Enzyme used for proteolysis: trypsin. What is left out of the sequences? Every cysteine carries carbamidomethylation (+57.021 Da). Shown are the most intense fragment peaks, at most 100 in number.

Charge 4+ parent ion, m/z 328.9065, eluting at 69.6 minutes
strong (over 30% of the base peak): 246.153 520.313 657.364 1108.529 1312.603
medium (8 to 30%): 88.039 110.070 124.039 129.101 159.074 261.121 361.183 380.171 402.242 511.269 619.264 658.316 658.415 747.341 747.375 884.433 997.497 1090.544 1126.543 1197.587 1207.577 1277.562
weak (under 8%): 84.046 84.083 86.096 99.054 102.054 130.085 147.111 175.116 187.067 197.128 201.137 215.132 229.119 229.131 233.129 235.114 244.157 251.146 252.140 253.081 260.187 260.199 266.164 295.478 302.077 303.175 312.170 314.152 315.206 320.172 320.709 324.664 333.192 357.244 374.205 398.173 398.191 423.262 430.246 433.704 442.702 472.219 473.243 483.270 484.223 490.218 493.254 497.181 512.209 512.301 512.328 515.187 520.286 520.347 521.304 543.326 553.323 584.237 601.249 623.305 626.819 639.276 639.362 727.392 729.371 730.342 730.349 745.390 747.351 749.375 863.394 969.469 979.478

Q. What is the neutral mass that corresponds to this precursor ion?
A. The expression (m/z − 1.00728) × 4 evaluates to 1311.597 Da.

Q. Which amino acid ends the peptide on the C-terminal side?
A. That is arginine (R).

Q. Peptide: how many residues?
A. 11 residues in total.

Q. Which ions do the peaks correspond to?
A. 175.12 (y1 +R), 246.15 (y2 +A), 361.18 (y3 +D), 490.22 (y4 +E), 619.26 (y5 +E), 747.35 (y6 +K), 884.43 (y7 +H), 295.48 (y7^3), 997.50 (y8 +L), 1126.54 (y9 +E), 1197.59 (y10 +A), 187.07 (b2 +DA), 380.17 (b10^3), 229.13 (y2-NH3), 472.22 (y4-H2O), 601.25 (y5-H2O), 730.34 (y6-NH3), 433.70 (y7-H2O^2), 979.48 (y8-H2O), 1108.53 (y9-H2O), 88.04 (a1), 159.07 (a2), 1312.60 (parent), 86.10 (immonium L/I), 102.05 (immonium E), 110.07 (immonium H)

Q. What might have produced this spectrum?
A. {"DAELHKEEDAR": "99%"}